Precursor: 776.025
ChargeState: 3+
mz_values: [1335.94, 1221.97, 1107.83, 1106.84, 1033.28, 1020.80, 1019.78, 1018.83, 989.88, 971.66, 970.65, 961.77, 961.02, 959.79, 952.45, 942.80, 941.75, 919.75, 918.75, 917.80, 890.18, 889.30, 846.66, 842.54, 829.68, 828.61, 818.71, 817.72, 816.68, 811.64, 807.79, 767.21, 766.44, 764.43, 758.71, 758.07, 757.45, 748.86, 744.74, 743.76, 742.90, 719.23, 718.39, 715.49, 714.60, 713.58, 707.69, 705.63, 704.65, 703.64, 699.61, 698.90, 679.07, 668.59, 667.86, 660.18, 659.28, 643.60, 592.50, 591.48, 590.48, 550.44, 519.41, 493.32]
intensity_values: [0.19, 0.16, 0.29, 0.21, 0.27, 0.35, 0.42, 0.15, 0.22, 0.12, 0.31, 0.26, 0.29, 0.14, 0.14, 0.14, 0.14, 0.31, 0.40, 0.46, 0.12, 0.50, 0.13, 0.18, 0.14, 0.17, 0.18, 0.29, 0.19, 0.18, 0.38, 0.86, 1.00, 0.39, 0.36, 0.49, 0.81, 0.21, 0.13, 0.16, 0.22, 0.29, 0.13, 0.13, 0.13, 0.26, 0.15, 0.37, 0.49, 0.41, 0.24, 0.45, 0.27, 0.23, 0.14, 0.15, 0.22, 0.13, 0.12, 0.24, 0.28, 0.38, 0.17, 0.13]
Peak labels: y5 at 493.32; y6 at 550.44; y8 at 842.54; y10 at 970.65; b11^2 at 643.60; b13^2 at 707.69; b14^2 at 742.90; b15^2 at 807.79; b16^2 at 889.30; b17^2 at 917.80; b19^2 at 989.88; b20^2 at 1033.28; b12^2 or y20^3 at 679.07; y10+i at 971.66
Rank 1: YQDEGHDTIILAGAEYGSGSSR (90%)
Modifications: none
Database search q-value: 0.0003
Measured neutral mass: 2325.053 Da
Order not shown by the fragments: Y1-L11, S18-G19, S21-R22

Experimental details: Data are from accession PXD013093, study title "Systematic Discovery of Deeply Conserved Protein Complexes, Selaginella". The sample originates from Selaginella moellendorffii. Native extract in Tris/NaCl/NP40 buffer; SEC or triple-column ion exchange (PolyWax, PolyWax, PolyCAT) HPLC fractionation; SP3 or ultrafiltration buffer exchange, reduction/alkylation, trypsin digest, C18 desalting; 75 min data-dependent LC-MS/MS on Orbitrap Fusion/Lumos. The peptides come from proteins digested with trypsin. Instrument of acquisition: Orbitrap Fusion Lumos. The fragment scans are low resolution (about ±0.5 m/z).